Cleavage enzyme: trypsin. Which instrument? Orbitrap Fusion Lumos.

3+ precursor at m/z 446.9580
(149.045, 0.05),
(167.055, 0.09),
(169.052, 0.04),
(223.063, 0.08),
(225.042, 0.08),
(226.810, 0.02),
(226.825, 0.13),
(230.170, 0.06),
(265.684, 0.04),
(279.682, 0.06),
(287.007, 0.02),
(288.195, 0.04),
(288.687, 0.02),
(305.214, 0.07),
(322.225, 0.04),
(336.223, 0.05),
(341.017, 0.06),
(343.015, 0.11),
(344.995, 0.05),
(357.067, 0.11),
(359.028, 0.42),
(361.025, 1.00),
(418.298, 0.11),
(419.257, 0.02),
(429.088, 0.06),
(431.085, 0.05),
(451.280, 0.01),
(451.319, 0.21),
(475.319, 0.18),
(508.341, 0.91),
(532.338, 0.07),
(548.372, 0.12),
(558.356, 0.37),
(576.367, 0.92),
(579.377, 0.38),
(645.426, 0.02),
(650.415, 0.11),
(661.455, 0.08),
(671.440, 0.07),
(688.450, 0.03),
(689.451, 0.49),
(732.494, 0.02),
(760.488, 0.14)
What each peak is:
| m/z | ion |
|---|---|
| 576.367 | b_3 |
| 508.341 | y_2 |
| 689.451 | b_4 |
| 579.377 | y_3 |
| 558.356 | b_3-H2O |
| 451.319 | y_1 |
| 475.319 | b_2 |
| 760.488 | b_5 |
| 548.372 | a_3 |
| 650.415 | y_4 |
| 418.298 | b_1 |
| 661.455 | a_4 |
| 305.214 | cleaved tag |
| 671.440 | b_4-H2O |
| 732.494 | a_5 |
Peptide call: (+304.21)-LGTLAAGK(+304.21)
Match probability: 0.99
Modified residues: a TMTpro tag on the N-terminus and a TMTpro tag on K8; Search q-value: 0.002; Measured neutral mass: 1337.852 Da; Order not fixed by the main ion series: none